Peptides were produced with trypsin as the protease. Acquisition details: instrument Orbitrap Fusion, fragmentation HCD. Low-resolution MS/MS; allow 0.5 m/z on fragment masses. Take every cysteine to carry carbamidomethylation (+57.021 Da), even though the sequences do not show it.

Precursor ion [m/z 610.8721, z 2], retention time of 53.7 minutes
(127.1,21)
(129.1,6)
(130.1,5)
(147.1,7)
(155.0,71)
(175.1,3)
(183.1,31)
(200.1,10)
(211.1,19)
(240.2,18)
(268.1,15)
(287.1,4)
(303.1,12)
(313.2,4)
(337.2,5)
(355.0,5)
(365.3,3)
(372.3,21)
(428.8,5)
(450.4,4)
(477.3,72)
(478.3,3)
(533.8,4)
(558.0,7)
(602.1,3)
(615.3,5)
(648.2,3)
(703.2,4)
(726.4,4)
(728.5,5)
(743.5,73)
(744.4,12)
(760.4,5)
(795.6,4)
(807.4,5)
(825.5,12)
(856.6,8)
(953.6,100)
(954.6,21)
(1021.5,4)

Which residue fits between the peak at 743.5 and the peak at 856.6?
Difference 113.1, in line with leucine or isoleucine (L/I) (residue mass 113.1).

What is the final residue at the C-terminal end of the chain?
K, lysine.

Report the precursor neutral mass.
1219.730 Da [(m/z − 1.00728) × 2].

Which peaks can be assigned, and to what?
127.1 a2+, 129.1 y1-H2O+, 147.1 y1+, 155.0 b2+, 240.2 a3+, 268.1 b3+, 337.2 a4+, 365.3 b4+, 372.3 y6++, 428.8 y7++, 477.3 y8++, 478.3 b5+, 533.8 y9++, 726.4 y6-NH3+, 743.5 y6+, 744.4 y6+ isotope, 856.6 y7+, 953.6 y8+, 954.6 y8+ isotope

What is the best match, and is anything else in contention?
GPIPLPTRIEK (0.99)

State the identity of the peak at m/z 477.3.
The peak at m/z 477.3 is the ion y8++, which here means the last 8 residues (PLPTRIEK), charge 2+.